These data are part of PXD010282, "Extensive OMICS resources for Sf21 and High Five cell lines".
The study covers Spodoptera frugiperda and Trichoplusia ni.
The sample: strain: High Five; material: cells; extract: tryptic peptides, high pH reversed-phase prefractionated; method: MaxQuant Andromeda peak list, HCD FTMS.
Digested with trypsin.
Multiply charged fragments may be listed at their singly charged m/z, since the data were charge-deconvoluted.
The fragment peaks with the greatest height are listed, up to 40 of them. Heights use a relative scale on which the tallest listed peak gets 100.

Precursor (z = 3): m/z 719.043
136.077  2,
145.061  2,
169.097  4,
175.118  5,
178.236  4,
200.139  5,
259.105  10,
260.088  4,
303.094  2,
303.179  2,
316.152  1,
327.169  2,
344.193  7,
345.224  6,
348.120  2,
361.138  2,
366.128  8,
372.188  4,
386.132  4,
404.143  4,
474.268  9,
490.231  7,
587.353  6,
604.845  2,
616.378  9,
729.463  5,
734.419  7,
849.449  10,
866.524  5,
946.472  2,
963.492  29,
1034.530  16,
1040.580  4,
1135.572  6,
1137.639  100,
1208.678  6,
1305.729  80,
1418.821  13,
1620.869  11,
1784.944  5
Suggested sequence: GSNLYSDLPAPSSHLSLIGAR - 99%
Mods: none
Theoretical neutral mass: 2154.1069 Da
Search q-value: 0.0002
Protein match: Nuclear inhibitor of protein phosphatase 1 (LOC113494160, A0A7E5VIJ1)
Protein positions: 265-285
Species: Trichoplusia ni
Order taken from the database: G1-S2, S6-D7, S16-I18, G19-A20
Peak identities: 136.077 imm(Y), 145.061 b2, 169.097 int(PA), 175.118 y1, 259.105 b3, 303.179 y3, 316.152 int(SDL), 344.193 a4, 348.120 int(YSD-H2O), 366.128 int(YSD), 372.188 b4, 604.845 y12++, 616.378 y6, 729.463 y7, 866.524 y8, 946.472 b19-H2O++, 1040.580 y10, 1137.639 y11, 1208.678 y12, 1305.729 y13, 1418.821 y14, 1620.869 y16